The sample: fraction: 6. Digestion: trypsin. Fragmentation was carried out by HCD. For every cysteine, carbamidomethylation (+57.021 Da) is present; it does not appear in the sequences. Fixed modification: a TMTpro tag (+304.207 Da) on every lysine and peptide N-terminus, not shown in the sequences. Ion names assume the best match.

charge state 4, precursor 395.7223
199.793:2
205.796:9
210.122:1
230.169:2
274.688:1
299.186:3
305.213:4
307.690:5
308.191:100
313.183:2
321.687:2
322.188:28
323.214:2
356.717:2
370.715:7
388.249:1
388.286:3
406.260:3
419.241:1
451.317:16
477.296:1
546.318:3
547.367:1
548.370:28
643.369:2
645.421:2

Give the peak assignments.
y2++ = 274.69, intact tag = 305.21, y3++ = 323.21, b1 = 406.26, y1 = 451.32, b2 = 477.30, b3-H3PO4 = 546.32, y2 = 548.37, b4-H3PO4 = 643.37, y3 = 645.42

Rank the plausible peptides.
  TAS(ph)PPPPPK (99%)